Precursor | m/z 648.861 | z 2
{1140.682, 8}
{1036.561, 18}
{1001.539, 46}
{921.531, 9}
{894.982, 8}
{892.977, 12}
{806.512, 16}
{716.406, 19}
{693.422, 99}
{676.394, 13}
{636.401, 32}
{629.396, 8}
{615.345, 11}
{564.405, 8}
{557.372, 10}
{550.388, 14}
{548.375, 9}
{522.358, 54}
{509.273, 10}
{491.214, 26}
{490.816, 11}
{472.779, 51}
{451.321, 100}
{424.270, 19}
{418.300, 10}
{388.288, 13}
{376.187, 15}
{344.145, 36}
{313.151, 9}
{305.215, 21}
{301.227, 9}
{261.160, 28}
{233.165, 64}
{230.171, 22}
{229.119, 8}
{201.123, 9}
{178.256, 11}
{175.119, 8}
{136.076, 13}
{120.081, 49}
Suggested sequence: FLDDLGNAK(+304.21)
Chance of being right: 99%
Other contenders: none close
PTMs: a TMTpro tag on K9 | Formula: C52[13C]7H94N12[15N]2O18 | Backbone bonds with an ion: 7 of 8 | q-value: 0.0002 | Species: Mus musculus
Fragment ions:
m/z 120.081: immonium F
m/z 201.123: LD-CO internal
m/z 229.119: LD internal
m/z 233.165: a2
m/z 261.160: b2
m/z 305.215: tag ion
m/z 344.145: LDD internal
m/z 376.187: b3
m/z 451.321: y1
m/z 491.214: b4
m/z 522.358: y2
m/z 636.401: y3
m/z 676.394: y4-NH3
m/z 693.422: y4
m/z 806.512: y5
m/z 921.531: y6
m/z 1036.561: y7

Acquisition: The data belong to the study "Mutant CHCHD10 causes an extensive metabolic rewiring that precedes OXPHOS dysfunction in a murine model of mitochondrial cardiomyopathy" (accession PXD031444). The sample analysed here came from Mus musculus. Sample details: material: heart. Digestion was done with trypsin. Measured on Orbitrap Fusion Lumos (HCD).